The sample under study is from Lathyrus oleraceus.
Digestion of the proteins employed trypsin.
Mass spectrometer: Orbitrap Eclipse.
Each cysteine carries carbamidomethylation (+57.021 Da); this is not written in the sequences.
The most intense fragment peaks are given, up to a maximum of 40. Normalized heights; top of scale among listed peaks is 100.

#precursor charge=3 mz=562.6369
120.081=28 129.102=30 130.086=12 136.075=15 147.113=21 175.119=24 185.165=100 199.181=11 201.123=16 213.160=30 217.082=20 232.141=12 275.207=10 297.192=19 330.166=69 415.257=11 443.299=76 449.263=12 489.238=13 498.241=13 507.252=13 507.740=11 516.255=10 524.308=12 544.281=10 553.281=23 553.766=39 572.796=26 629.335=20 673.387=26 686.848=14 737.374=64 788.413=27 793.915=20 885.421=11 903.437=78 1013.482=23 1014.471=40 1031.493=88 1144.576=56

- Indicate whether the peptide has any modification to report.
  No modifications to list.

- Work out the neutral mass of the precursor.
  1684.889 Da, obtained as 3 × (m/z − 1.00728).

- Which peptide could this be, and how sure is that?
  VLTDIIQDDTEPAKK - confident

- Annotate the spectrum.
  y1-H2O 129.102 | y1-NH3 130.086 | y1 147.113 | a2 185.165 | b2 213.160 | internal TD 217.082 | y2 275.207 | internal PAK 297.192 | internal LTD 330.166 | y4 443.299 | y9-H2O^2 507.252 | y9-NH3^2 507.740 | y9^2 516.255 | b5-H2O 524.308 | y10^2 572.796 | y11^2 629.335 | y6 673.387 | y12^2 686.848 | y13^2 737.374 | y7 788.413 | y14^2 793.915 | y8-H2O 885.421 | y8 903.437 | y9-H2O 1013.482 | y9-NH3 1014.471 | y9 1031.493 | y10 1144.576